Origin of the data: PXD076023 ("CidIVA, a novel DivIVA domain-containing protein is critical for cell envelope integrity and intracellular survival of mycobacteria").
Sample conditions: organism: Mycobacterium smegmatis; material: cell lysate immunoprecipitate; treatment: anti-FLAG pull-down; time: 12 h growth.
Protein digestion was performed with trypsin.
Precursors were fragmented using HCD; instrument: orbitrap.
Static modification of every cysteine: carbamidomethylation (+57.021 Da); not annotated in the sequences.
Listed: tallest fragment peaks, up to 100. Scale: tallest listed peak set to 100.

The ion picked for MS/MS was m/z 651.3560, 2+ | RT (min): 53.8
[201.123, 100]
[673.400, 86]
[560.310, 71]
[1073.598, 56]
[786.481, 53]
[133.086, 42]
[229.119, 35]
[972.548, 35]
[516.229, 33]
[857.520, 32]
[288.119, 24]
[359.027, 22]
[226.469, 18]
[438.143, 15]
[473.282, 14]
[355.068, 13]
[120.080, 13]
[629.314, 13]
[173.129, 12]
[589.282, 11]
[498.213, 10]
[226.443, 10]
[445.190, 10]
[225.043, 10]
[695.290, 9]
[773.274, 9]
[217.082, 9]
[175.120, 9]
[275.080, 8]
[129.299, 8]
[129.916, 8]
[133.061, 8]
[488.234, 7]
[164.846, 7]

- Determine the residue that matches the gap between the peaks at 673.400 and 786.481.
  The distance between the peaks is 113.081, which fits the residue mass of leucine or isoleucine (L/I), 113.084.

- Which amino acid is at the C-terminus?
  It is arginine (R).

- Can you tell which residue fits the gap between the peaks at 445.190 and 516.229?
  Peak-to-peak difference 71.039; matches alanine (A), residue mass 71.037.

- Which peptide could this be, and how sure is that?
  DITDALLSALNR, 99%

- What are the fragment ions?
  175.120 -> y1, 201.123 -> a2, 217.082 -> int(TD), 229.119 -> b2, 288.119 -> int(TDA), 445.190 -> b4, 473.282 -> y4, 488.234 -> a5, 498.213 -> b5-H2O, 516.229 -> b5, 560.310 -> y5, 629.314 -> b6, 673.400 -> y6, 786.481 -> y7, 857.520 -> y8, 972.548 -> y9, 1073.598 -> y10

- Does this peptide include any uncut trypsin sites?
  Count: 0.

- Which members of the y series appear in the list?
  y1, y4, y5, y6, y7, y8, y9 and y10.